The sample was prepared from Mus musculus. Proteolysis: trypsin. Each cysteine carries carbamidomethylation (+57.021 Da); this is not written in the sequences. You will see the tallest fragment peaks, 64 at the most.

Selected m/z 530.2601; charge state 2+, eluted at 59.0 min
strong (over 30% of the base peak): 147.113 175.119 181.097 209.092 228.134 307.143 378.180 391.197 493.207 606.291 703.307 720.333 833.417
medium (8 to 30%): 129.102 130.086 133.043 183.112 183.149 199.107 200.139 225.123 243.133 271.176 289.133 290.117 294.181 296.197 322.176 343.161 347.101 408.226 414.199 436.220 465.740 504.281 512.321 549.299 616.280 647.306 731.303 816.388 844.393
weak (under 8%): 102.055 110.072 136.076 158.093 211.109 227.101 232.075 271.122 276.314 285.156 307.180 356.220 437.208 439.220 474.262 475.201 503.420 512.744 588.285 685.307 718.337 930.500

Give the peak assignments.
147.113 y1 +K; 307.143 y2 +C; 378.180 y3 +A; 493.207 y4 +D; 606.291 y5 +L; 720.333 y6 +N; 833.417 y7 +L; 465.740 y8^2 +P; 227.101 b2 +EP; 129.102 y1-H2O; 130.086 y1-NH3; 289.133 y2-H2O; 290.117 y2-NH3; 475.201 y4-H2O; 588.285 y5-H2O; 703.307 y6-NH3; 816.388 y7-NH3; 209.092 b2-H2O; 322.176 b3-H2O; 436.220 b4-H2O; 549.299 b5-H2O; 102.055 a1; 199.107 a2; 200.139 int LN-CO; 228.134 int LN; 232.075 int AC; 343.161 int NLD; 347.101 int DAC; 414.199 int NLDA; 133.043 immonium C(cam)

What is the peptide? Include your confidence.
* EPLNLDACK, confident

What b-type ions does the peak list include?
b2.

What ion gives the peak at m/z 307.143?
The signal at m/z 307.143 corresponds to y2, namely the last 2 residues (CK), charge 1+.

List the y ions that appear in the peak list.
y1, y2, y3, y4, y5, y6, y7 and y8.